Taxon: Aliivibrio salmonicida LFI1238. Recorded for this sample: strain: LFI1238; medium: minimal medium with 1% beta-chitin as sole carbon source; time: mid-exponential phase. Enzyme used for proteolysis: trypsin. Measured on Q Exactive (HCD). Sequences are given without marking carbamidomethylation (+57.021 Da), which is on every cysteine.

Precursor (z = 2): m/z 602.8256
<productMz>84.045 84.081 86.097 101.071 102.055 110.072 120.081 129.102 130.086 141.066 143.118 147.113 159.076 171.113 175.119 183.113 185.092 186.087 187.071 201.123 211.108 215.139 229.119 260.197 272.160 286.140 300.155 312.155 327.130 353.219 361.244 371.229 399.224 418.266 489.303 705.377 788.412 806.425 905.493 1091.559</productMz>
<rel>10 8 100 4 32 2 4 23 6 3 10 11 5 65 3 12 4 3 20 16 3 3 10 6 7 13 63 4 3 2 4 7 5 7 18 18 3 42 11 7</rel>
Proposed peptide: LGEVTTDAGTLK (near certain, 99%)
PTMs: none; Share of listed intensity explained: 95%; Cleavages seen: 10 of 11; Protein's organism: Aliivibrio salmonicida; Measured neutral mass: 1203.637 Da; Order not fixed by the main ion series: T6-D7
Annotation:
- 84.045: Imm-E-H2O
- 84.081: Imm-K-NH3
- 86.097: Imm-L/I
- 102.055: Imm-E
- 129.102: y1-H2O
- 130.086: y1-NH3
- 141.066: int. GT-H2O
- 143.118: a2
- 147.113: y1
- 159.076: int. GT
- 171.113: b2
- 183.113: int. VT-H2O
- 187.071: int. GE
- 201.123: int. VT
- 211.108: int. EV-H2O
- 215.139: int. TL
- 229.119: int. EV
- 260.197: y2
- 272.160: a3
- 286.140: int. GEV
- 300.155: b3
- 361.244: y3
- 371.229: a4
- 399.224: b4
- 418.266: y4
- 489.303: y5
- 705.377: y7
- 788.412: y8-H2O
- 806.425: y8
- 905.493: y9
- 1091.559: y11